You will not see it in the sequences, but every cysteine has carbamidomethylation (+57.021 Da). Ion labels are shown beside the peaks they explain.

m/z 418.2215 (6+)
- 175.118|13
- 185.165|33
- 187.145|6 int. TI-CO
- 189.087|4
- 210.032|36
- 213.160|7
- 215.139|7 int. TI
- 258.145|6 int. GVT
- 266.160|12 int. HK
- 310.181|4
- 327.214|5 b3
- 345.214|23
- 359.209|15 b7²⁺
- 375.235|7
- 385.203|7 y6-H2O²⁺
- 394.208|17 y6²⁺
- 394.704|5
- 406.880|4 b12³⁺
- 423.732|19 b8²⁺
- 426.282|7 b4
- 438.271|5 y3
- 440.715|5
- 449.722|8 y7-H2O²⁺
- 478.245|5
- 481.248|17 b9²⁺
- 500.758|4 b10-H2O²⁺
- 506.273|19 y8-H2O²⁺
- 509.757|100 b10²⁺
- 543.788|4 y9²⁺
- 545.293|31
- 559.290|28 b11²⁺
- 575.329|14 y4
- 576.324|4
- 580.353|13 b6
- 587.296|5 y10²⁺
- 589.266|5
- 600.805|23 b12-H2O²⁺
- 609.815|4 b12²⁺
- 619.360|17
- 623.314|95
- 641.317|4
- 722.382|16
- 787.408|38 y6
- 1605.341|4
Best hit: AVRVPGHEDGVTISGLEPDHKYK [99%]
PTMs: none
Monoisotopic mass: 2503.2819 Da
Precursor mass error: +1.4 ppm
Matched intensity: 55%
Bond coverage: 14 of 22
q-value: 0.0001
From protein: Tenascin-X (TNXB, P22105)
Precursor neutral mass: 2503.285 Da
Stretches of unproven order: A1-R3, P5-G6, G15-E17, P18-D19, K21-K23

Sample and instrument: Sampled organism(s): Homo sapiens. Human aortic valve leaflets from heart transplant donors (controls) and from patients with calcific aortic valve disease, the latter split into noncalcified and calcified regions, were profiled by extracellular matrix proteomics to study hyalectan remodelling. This dataset holds the guanidine hydrochloride (core matrisome) extracts. Sample conditions: material: aortic valve leaflet; extract: 4 M guanidine hydrochloride extract (core matrisome), deglycosylated. Peptides were produced with trypsin as the protease. These are HCD spectra acquired on Q Exactive HF.